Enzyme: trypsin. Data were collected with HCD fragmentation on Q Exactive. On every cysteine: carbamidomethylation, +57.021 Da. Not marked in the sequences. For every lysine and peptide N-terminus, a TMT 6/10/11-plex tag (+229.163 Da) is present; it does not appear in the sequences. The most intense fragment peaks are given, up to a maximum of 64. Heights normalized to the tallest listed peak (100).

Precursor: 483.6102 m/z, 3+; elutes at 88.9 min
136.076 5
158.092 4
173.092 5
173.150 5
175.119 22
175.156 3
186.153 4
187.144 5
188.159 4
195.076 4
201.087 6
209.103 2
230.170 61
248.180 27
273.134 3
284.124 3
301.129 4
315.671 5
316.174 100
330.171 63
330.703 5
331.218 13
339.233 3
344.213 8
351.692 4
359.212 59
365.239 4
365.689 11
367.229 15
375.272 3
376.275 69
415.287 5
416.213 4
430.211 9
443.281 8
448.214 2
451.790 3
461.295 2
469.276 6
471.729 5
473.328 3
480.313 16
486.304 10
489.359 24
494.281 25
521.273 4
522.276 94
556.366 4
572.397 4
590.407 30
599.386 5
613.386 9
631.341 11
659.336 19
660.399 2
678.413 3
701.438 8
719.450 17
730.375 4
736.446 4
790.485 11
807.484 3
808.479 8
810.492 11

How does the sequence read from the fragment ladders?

The 3+ precursor at m/z 483.6102 corresponds to a neutral mass of 1447.809 Da.

Here is the y series, read from the C-terminus and starting from water plus a proton (19.018):
y1 376.275: +357.257 = K(+229.16)
y2 489.359: +113.084 = L/I
y3 590.407: +101.048 = T
y4 719.450: +129.043 = E
y5 790.485: +71.035 = A
Difference between MH+ and the last y ion: 658.33 = an open gap

b fragments, read from the N-terminus, starting with one proton (1.007):
b1 359.212: +358.205 = E with the terminal +229.16
b2 522.276: +163.064 = Y
b3 659.336: +137.060 = H
b4 730.375: +71.039 = A

Result: EYHAETIK, 1447.808 Da (calculated). Note that the steps do not separate L from I.

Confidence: 99%
Fragment matches: 136.076 imm(Y); 173.092 internal AE-28; 201.087 internal AE; 209.103 internal HA; 230.170 cleaved tag; 273.134 internal YH-28; 301.129 internal YH; 330.171 b3^2+; 331.218 a1; 359.212 b1; 365.689 b4^2+; 376.275 y1; 430.211 b5^2+; 471.729 b6-18^2+; 489.359 y2; 494.281 a2; 522.276 b2; 572.397 y3-18; 590.407 y3; 631.341 a3; 659.336 b3; 701.438 y4-18; 719.450 y4; 730.375 b4; 790.485 y5